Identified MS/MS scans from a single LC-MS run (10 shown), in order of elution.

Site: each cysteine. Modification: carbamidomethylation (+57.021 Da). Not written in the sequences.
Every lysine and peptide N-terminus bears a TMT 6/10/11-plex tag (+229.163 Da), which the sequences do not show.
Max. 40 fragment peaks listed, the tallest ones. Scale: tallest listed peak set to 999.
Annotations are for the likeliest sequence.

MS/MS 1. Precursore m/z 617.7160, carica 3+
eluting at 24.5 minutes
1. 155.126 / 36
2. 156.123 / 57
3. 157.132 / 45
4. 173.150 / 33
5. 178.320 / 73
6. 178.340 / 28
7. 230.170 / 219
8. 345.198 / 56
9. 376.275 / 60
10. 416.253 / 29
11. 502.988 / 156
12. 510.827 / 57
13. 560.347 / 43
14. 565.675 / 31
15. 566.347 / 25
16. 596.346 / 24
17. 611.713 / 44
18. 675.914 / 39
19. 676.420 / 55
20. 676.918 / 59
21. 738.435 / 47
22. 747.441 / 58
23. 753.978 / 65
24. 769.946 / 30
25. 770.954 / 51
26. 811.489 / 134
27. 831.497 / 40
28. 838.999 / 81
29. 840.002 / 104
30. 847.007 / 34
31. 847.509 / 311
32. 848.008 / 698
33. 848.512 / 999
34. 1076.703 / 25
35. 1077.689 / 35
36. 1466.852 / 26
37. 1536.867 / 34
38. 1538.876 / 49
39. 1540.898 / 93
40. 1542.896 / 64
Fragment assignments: 376.275 = y1, 510.827 = y5²⁺, 753.978 = y7²⁺, 502.988 = y7³⁺, 345.198 = b1, 831.497 = b3, 416.253 = b3²⁺, 738.435 = b7²⁺, 566.347 = y6-H2O²⁺, 611.713 = prec-H2O³⁺, 230.170 = tag ion
Shortlist: {"DKEASKEK": 0.90}
Intensity explained: 19% | Protein's organism: Homo sapiens

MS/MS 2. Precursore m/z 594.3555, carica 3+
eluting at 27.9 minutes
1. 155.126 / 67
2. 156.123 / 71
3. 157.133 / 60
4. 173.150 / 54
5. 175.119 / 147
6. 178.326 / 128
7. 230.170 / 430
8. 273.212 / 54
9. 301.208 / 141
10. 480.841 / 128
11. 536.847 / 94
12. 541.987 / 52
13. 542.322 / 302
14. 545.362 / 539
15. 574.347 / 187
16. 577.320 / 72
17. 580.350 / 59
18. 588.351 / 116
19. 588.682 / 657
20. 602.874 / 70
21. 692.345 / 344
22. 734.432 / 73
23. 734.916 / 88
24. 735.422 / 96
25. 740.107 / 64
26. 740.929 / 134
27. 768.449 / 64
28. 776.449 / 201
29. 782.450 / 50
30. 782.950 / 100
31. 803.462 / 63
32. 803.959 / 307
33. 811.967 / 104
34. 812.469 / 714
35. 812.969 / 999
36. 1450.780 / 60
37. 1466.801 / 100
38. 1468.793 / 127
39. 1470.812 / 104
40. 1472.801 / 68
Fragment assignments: 175.119 = y1, 480.841 = y4²⁺, 545.362 = y5²⁺, 602.874 = y6²⁺, 740.929 = y8²⁺, 301.208 = b1, 577.320 = b3, 692.345 = b4, 768.449 = b7²⁺, 536.847 = y5-NH3²⁺, 273.212 = a1, 588.351 = prec-H2O³⁺, 588.682 = prec-NH3³⁺, 230.170 = tag ion
Shortlist: {"AFEDEKKAR": 0.99}
Intensity explained: 41% | Protein's organism: Homo sapiens

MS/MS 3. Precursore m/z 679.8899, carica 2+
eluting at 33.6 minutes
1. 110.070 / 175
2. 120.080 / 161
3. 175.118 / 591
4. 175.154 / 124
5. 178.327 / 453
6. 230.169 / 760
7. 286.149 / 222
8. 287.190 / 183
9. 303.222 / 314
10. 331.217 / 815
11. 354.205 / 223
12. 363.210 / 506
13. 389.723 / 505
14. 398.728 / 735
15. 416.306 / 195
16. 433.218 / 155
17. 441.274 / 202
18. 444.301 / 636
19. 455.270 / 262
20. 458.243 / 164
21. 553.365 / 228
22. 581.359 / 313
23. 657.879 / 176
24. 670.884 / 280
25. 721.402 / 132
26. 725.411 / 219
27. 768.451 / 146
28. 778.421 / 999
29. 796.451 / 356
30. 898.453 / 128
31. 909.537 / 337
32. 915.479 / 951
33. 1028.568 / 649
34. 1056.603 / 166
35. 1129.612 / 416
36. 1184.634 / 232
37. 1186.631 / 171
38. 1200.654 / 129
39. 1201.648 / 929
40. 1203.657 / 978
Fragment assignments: 175.118 = y1, 721.402 = y6, 778.421 = y7, 915.479 = y8, 458.243 = y8²⁺, 1028.568 = y9, 331.217 = b1, 444.301 = b2, 581.359 = b3, 725.411 = b5, 363.210 = b5²⁺, 796.451 = b6, 398.728 = b6²⁺, 909.537 = b7, 455.270 = b7²⁺, 1056.603 = b8, 286.149 = y2-NH3, 433.218 = y3-NH3, 898.453 = y8-NH3, 354.205 = b5-H2O²⁺, 389.723 = b6-H2O²⁺, 303.222 = a1, 416.306 = a2, 553.365 = a3, 768.451 = a6, 670.884 = prec-H2O²⁺, 110.070 = imm(H), 120.080 = imm(F), 230.169 = tag ion
Shortlist: {"TLHGSALFQR": 0.99}
Intensity explained: 74% | Protein's organism: Homo sapiens

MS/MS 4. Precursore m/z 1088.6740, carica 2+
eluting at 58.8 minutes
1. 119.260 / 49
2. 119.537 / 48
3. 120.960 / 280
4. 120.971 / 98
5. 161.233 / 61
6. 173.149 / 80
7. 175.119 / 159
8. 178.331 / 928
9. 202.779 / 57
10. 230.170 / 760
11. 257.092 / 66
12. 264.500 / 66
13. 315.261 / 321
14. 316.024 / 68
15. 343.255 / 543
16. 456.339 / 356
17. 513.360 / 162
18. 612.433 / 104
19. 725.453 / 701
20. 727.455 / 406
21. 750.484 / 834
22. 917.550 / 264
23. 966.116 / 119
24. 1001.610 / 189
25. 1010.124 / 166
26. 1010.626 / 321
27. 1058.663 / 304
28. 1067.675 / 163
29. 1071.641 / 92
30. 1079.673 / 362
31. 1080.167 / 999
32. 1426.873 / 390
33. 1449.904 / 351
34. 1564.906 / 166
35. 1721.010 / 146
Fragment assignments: 175.119 = y1, 750.484 = y4, 1449.904 = y8, 725.453 = y8²⁺, 1564.906 = y9, 1721.010 = y11, 917.550 = y12²⁺, 343.255 = b1, 456.339 = b2, 513.360 = b3, 612.433 = b4, 727.455 = b5, 1426.873 = b9, 966.116 = b11²⁺, 1001.610 = b12²⁺, 315.261 = a1, 1079.673 = prec-H2O²⁺, 1080.167 = prec-NH3²⁺, 230.170 = tag ion
Shortlist: {"IIGVDINKDKFAR": 0.99}
Intensity explained: 72% | Protein's organism: Homo sapiens

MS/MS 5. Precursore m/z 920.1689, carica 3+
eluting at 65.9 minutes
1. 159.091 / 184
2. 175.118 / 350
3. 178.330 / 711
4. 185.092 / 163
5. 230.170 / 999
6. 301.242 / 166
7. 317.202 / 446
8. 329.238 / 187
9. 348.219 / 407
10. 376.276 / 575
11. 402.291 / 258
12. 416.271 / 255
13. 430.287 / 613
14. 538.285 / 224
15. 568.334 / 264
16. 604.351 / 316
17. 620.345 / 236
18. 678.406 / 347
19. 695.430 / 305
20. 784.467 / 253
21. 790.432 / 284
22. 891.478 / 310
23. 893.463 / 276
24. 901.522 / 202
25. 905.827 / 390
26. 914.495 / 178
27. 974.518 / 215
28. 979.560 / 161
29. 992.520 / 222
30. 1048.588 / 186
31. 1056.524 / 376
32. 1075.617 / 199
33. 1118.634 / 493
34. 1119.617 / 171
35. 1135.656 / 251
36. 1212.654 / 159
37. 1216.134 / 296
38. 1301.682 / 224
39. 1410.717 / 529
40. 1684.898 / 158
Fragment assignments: 175.118 = y1, 430.287 = y3, 695.430 = y6, 348.219 = y6²⁺, 1135.656 = y10, 568.334 = y10²⁺, 329.238 = b1, 416.271 = b2, 604.351 = b4, 790.432 = b5, 891.478 = b6, 992.520 = b7, 678.406 = y6-NH3, 1118.634 = y10-NH3, 974.518 = b7-H2O, 301.242 = a1, 914.495 = prec-NH3³⁺, 538.285 = int PTLEP, 159.091 = imm(W), 230.170 = tag ion
Shortlist: {"VSSTWTTTTSATGLPTLEPAPVRR": 0.90}
Intensity explained: 52% | Protein's organism: Homo sapiens

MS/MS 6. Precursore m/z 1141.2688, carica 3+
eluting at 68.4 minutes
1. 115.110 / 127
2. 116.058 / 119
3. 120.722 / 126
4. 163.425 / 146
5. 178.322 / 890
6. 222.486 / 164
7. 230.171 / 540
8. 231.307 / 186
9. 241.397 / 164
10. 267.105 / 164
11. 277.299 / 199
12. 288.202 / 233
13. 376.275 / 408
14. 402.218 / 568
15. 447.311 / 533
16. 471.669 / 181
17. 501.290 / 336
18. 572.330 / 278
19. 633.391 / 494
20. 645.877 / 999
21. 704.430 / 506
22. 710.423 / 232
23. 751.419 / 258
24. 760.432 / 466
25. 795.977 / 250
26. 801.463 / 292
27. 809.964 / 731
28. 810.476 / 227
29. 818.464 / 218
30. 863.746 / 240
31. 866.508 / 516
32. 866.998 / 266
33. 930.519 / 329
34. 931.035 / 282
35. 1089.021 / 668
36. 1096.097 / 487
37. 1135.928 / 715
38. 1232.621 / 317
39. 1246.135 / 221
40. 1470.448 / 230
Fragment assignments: 376.275 = y1, 447.311 = y2, 633.391 = y3, 704.430 = y4, 1232.621 = y9, 402.218 = b2, 501.290 = b3, 572.330 = b4, 818.464 = b6, 645.877 = b8²⁺, 760.432 = b10²⁺, 809.964 = b11²⁺, 866.508 = b12²⁺, 751.419 = b10-H2O²⁺, 230.171 = tag ion
Shortlist: {"GDVAFVKDQTVIQNTDGNNNEAWAK": 0.99}
Intensity explained: 50% | Protein's organism: Bos taurus

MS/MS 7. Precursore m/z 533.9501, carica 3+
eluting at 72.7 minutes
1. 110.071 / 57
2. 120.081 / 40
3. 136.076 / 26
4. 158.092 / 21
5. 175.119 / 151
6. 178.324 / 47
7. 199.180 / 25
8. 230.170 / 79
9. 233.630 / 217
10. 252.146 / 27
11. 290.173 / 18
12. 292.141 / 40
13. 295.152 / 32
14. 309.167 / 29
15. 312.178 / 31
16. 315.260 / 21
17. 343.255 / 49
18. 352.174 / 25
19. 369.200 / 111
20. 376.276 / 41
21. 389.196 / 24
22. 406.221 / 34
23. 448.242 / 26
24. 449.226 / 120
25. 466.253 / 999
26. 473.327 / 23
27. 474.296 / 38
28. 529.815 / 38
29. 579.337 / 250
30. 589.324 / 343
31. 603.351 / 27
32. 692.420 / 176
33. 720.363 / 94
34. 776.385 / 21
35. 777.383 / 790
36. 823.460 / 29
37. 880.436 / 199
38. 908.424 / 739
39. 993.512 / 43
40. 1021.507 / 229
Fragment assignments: 175.119 = y1, 312.178 = y2, 369.200 = y3, 466.253 = y4, 233.630 = y4²⁺, 579.337 = y5, 290.173 = y5²⁺, 692.420 = y6, 823.460 = y7, 343.255 = b1, 474.296 = b2, 589.324 = b3, 720.363 = b4, 777.383 = b5, 908.424 = b6, 1021.507 = b7, 158.092 = y1-NH3, 295.152 = y2-NH3, 352.174 = y3-NH3, 448.242 = y4-H2O, 449.226 = y4-NH3, 315.260 = a1, 880.436 = a6, 993.512 = a7, 292.141 = int PGH, 110.071 = imm(H), 230.170 = tag ion
Shortlist: {"LMDMGMLLPGHR": 0.99}
Intensity explained: 92% | Protein's organism: Homo sapiens

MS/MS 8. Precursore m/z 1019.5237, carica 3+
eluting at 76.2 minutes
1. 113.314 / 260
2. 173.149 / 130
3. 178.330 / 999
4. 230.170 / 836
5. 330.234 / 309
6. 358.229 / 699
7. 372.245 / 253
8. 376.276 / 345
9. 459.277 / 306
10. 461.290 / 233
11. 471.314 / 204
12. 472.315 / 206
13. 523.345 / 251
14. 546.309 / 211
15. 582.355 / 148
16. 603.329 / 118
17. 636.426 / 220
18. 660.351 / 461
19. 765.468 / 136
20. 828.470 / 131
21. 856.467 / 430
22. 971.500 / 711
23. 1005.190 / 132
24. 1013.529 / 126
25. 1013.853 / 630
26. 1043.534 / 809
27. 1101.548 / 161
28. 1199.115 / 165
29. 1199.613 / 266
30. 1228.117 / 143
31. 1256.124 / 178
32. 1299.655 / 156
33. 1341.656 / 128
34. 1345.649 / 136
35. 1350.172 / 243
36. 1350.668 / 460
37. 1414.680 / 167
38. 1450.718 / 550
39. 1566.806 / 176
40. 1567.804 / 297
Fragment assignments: 376.276 = y1, 523.345 = y2, 636.426 = y3, 765.468 = y4, 461.290 = y5²⁺, 582.355 = y7²⁺, 1043.534 = y15²⁺, 1199.115 = y18²⁺, 1256.124 = y20²⁺, 1299.655 = y21²⁺, 1350.172 = y22²⁺, 358.229 = b1, 459.277 = b2, 546.309 = b3, 603.329 = b4, 660.351 = b5, 856.467 = b7, 971.500 = b8, 1345.649 = b12, 1341.656 = y22-NH3²⁺, 330.234 = a1, 1013.529 = prec-H2O³⁺, 1013.853 = prec-NH3³⁺, 230.170 = tag ion, 1199.613 = y18²⁺ iso1, 1350.668 = y22²⁺ iso1
Shortlist: {"QTSGGPVDASSEYQQELERELFK": 0.99}
Intensity explained: 70% | Protein's organism: Homo sapiens

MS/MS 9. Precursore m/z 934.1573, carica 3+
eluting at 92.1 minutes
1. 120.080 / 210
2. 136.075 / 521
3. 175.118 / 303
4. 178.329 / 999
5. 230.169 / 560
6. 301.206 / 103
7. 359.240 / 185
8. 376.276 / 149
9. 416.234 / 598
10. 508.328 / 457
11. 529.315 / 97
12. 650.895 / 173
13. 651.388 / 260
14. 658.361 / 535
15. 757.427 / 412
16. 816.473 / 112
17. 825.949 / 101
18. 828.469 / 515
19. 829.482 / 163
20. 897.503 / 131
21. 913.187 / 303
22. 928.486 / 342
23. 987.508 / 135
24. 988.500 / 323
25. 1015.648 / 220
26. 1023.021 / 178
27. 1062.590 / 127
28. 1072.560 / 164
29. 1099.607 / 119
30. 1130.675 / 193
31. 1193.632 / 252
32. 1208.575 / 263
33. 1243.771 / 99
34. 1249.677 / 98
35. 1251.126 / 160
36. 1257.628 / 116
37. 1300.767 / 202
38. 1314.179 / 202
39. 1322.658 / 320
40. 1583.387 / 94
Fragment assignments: 175.118 = y1, 359.240 = y3, 1015.648 = y7, 508.328 = y7²⁺, 1130.675 = y8, 1243.771 = y9, 1300.767 = y10, 650.895 = y10²⁺, 301.206 = b1, 416.234 = b2, 529.315 = b3, 658.361 = b4, 757.427 = b5, 828.469 = b6, 988.500 = b7, 1208.575 = b9, 928.486 = prec-NH3³⁺, 136.075 = imm(Y), 230.169 = tag ion
Shortlist: {"ADIEVACYGYEGIDAVKEALR": 0.99}
Intensity explained: 58% | Protein's organism: Homo sapiens

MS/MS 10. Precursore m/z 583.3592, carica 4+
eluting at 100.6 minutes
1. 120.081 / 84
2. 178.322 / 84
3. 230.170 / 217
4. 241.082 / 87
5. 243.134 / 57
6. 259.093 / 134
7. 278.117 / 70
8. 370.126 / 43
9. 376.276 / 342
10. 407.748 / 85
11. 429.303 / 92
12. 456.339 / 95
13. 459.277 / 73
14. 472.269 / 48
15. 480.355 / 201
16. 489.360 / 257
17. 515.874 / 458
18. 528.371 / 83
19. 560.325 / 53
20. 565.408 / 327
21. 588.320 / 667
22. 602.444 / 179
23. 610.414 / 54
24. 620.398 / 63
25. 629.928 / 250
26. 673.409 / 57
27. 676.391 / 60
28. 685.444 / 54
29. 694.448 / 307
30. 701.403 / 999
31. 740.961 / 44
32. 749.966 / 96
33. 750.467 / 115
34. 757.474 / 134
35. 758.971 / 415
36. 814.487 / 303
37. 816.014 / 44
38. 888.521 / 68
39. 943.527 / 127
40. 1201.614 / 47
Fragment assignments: 376.276 = y1, 489.360 = y2, 602.444 = y3, 480.355 = y4²⁺, 515.874 = y5²⁺, 565.408 = y6²⁺, 629.928 = y7²⁺, 694.448 = y8²⁺, 758.971 = y9²⁺, 459.277 = b3, 588.320 = b4, 701.403 = b5, 814.487 = b6, 943.527 = b7, 1201.614 = b9, 685.444 = y8-H2O²⁺, 749.966 = y9-H2O²⁺, 560.325 = a4, 673.409 = a5, 241.082 = int EE-H2O, 243.134 = int EL, 259.093 = int EE, 429.303 = int AK, 528.371 = int VAK, 230.170 = tag ion, 750.467 = y9-H2O²⁺ iso1
Shortlist: {"ASAELIEEEVAKLLK": 0.99}
Intensity explained: 86% | Protein's organism: Homo sapiens

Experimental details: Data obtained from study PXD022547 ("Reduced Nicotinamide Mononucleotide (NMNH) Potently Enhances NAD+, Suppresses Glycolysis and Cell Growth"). Sampled organism(s): Homo sapiens. Protease for the digest: trypsin. Which instrument and fragmentation? Orbitrap Fusion Lumos and HCD.